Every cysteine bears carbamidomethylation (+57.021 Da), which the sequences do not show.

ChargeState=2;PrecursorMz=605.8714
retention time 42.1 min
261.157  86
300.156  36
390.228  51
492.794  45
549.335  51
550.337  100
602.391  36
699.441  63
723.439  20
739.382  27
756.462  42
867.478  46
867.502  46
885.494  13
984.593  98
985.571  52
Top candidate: LLVEGPIVKDK
Probability correct: 0.70
Other possibilities: LLVEGPLVKDK (0.25)
Observed mass: 1209.728 Da
Explained peaks (best match): 390.23 y3, 492.79 y9++, 549.34 y10++, 602.39 y5, 699.44 y6, 756.46 y7, 867.50 y8-H2O, 885.49 y8

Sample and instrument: Organism: Flavobacterium johnsoniae. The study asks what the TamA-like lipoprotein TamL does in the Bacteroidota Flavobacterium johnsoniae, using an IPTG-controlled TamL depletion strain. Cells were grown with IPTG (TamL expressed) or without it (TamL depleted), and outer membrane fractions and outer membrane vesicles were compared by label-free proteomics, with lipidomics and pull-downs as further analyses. Conditions of this sample: medium: CYE medium. The peptides come from proteins digested with trypsin. For these measurements the instrument was timsTOF Pro.